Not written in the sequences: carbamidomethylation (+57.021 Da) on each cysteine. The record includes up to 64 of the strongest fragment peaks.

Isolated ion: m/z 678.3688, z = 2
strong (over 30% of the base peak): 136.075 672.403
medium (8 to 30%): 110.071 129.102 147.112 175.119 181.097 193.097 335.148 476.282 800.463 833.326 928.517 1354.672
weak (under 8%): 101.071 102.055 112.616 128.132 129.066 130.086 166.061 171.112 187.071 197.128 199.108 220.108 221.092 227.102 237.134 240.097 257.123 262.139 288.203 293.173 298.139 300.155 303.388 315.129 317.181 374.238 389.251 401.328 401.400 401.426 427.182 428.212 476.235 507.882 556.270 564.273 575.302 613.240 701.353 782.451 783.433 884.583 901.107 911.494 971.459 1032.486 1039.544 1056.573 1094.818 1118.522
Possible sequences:
  LGEQQQPVSTLR (firm, 99%)
Mods: none
Formula: C57H98N18O20
Precursor mass error: +1.9 ppm
Matched intensity: 46%
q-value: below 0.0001
Marked peaks:
m/z 175.119: y1
m/z 288.203: y2
m/z 389.251: y3
m/z 476.282: y4
m/z 672.403: y6
m/z 800.463: y7
m/z 928.517: y8
m/z 1056.573: y9
m/z 171.112: b2
m/z 300.155: b3
m/z 428.212: b4
m/z 556.270: b5
m/z 782.451: y7-H2O
m/z 783.433: y7-NH3
m/z 911.494: y8-NH3
m/z 1039.544: y9-NH3
m/z 187.071: int(GE)
m/z 197.128: int(PV)
m/z 257.123: int(QQ)
m/z 315.129: int(GEQ)
m/z 101.071: imm(Q)
m/z 102.055: imm(E)

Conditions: Sample organism: Schistosoma mansoni. Recorded for this sample: material: esophageal fragment of adult worm; time: adult, 45 days after mouse infection. The peptides result from digestion with trypsin. Measured on Q Exactive HF.